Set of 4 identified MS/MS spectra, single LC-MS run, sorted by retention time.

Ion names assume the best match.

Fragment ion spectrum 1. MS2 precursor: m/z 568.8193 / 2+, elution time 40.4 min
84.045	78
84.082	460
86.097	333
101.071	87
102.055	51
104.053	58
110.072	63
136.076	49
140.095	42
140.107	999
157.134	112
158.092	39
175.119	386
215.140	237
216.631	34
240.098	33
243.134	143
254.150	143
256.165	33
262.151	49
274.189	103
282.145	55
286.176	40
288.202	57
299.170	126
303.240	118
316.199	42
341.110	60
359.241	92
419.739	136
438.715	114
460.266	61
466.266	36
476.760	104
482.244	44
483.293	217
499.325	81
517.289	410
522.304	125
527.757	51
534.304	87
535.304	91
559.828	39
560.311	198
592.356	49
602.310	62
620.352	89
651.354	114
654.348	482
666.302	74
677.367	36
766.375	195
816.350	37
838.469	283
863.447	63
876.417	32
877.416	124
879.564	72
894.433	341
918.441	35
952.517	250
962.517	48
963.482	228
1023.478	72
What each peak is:
* 175.119 = y(1)
* 274.189 = y(2)
* 460.266 = y(3)
* 517.289 = y(4)
* 654.348 = y(5)
* 838.469 = y(6)
* 419.739 = y(6)^2+
* 952.517 = y(7)
* 476.760 = y(7)^2+
* 299.170 = b(2)
* 483.293 = b(3)
* 620.352 = b(4)
* 677.367 = b(5)
* 863.447 = b(6)
* 962.517 = b(7)
* 158.092 = y(1)-NH3
* 282.145 = b(2)-NH3
* 466.266 = b(3)-NH3
* 157.134 = a(1)
* 592.356 = a(4)
* 560.311 = precursor-NH3^2+
* 110.072 = Imm-H
Putative IDs:
  K(+56.03)NK(+56.03)HGWVR (0.85)
  (+56.03)-KNK(+56.03)HGWVR (0.05)
The doubt is over which residue is modified.
Calculated monoisotopic mass: 1135.6251 Da
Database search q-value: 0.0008
Taxon: Homo sapiens

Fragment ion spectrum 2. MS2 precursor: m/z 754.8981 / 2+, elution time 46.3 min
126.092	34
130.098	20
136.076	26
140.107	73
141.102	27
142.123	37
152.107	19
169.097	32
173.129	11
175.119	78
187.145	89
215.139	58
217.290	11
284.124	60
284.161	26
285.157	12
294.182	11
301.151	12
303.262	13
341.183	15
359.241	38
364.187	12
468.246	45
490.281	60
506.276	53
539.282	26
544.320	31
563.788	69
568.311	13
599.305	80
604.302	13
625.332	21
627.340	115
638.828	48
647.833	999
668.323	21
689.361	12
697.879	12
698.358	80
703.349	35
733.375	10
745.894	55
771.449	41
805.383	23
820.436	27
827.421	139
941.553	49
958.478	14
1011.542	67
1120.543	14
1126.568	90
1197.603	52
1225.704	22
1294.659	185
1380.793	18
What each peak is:
* 175.119 = y(1)
* 359.241 = y(2)
* 490.281 = y(3)
* 627.340 = y(4)
* 827.421 = y(6)
* 1011.542 = y(7)
* 506.276 = y(7)^2+
* 1126.568 = y(8)
* 563.788 = y(8)^2+
* 1197.603 = y(9)
* 599.305 = y(9)^2+
* 1294.659 = y(10)
* 647.833 = y(10)^2+
* 698.358 = y(11)^2+
* 215.139 = b(2)
* 638.828 = y(10)-H2O^2+
* 294.182 = b(3)-H2O
* 187.145 = a(2)
* 745.894 = precursor-H2O^2+
* 141.102 = internal PA-CO
* 169.097 = internal PA
* 284.124 = internal PAD
* 468.246 = internal PADK(+56.03)
* 539.282 = internal PADK(+56.03)A
* 668.323 = internal PADK(+56.03)AE
Putative IDs:
  LTPADK(+56.03)AEHMK(+56.03)R (0.90)
Calculated monoisotopic mass: 1507.7817 Da
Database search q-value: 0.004
Taxon: Homo sapiens

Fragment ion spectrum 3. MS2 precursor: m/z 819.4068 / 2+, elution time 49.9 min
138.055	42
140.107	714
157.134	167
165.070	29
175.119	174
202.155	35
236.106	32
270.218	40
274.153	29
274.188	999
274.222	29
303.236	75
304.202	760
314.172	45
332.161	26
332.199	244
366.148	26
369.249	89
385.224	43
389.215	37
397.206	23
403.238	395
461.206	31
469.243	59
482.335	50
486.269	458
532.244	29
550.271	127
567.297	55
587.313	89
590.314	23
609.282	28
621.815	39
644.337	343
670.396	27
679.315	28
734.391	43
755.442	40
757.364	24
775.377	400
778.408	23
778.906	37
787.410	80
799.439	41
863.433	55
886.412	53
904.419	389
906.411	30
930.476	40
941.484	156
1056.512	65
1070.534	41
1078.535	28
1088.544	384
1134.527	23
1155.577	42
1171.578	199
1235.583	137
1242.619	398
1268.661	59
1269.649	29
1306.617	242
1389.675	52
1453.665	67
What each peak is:
* 175.119 = y(1)
* 274.188 = y(2)
* 389.215 = y(3)
* 486.269 = y(4)
* 587.313 = y(5)
* 644.337 = y(6)
* 775.377 = y(7)
* 904.419 = y(8)
* 1088.544 = y(9)
* 1235.583 = y(10)
* 1306.617 = y(11)
* 332.199 = b(2)
* 403.238 = b(3)
* 550.271 = b(4)
* 734.391 = b(5)
* 863.433 = b(6)
* 469.243 = y(4)-NH3
* 757.364 = y(7)-H2O
* 886.412 = y(8)-H2O
* 1070.534 = y(9)-H2O
* 1171.578 = y(10)-CH4SO
* 609.282 = y(10)-H2O^2+
* 1242.619 = y(11)-CH4SO
* 385.224 = b(3)-H2O
* 670.396 = b(5)-CH4SO
* 799.439 = b(6)-CH4SO
* 930.476 = b(7)-CH4SO
* 1134.527 = b(9)-H2O
* 157.134 = a(1)
* 304.202 = a(2)
* 787.410 = precursor-CH4SO^2+
* 314.172 = internal K(+56.03)E
* 366.148 = internal FAM(+15.99)
* 461.206 = internal M(+15.99)K(+56.03)E
* 532.244 = internal AM(+15.99)K(+56.03)E
Putative IDs:
  K(+56.03)FAM(+15.99)K(+56.03)EMGTPDVR (0.90)
Calculated monoisotopic mass: 1636.7953 Da
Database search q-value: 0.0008
Taxon: Homo sapiens

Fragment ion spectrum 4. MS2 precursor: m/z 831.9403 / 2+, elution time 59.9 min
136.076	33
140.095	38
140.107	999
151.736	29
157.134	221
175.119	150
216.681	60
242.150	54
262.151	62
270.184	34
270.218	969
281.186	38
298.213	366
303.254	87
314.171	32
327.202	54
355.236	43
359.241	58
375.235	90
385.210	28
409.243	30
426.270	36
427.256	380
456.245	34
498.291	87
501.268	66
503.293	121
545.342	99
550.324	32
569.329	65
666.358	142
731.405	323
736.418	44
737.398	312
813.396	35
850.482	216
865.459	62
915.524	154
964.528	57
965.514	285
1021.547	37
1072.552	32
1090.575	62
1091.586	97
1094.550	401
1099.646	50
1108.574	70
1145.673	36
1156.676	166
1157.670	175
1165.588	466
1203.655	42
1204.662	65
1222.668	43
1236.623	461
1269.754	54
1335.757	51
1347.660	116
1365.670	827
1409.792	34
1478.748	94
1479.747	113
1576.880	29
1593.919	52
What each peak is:
* 175.119 = y(1)
* 262.151 = y(2)
* 375.235 = y(3)
* 503.293 = y(4)
* 666.358 = y(5)
* 737.398 = y(6)
* 850.482 = y(7)
* 965.514 = y(8)
* 1094.550 = y(9)
* 1165.588 = y(10)
* 1236.623 = y(11)
* 1365.670 = y(12)
* 1478.748 = y(13)
* 298.213 = b(2)
* 427.256 = b(3)
* 498.291 = b(4)
* 569.329 = b(5)
* 813.396 = b(7)
* 1347.660 = y(12)-H2O
* 281.186 = b(2)-NH3
* 409.243 = b(3)-H2O
* 157.134 = a(1)
* 270.218 = a(2)
* 242.150 = internal QL
* 314.171 = internal LEA
* 385.210 = internal LEAA
* 136.076 = Imm-Y
* 1479.747 = y(13) isotope
Putative IDs:
  K(+56.03)LEAAEDIAYQLSR (0.90)
Calculated monoisotopic mass: 1661.8625 Da
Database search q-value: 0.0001
Taxon: Homo sapiens

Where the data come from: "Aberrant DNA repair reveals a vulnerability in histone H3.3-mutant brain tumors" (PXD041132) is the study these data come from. The sample was sourced from Homo sapiens. The study asks how pediatric glioma histone H3.3 mutations (K27M, G34R, G34V) affect histone modifications alongside aberrant DNA repair. U2OS cells expressing SNAP-tagged wild-type or mutant H3.3 were extracted, and histone bands were profiled for post-translational modifications by label-free LC-MS/MS, with solvent blanks included. The protein sample was treated with trypsin for digestion. Acquired on Q Exactive HF with HCD.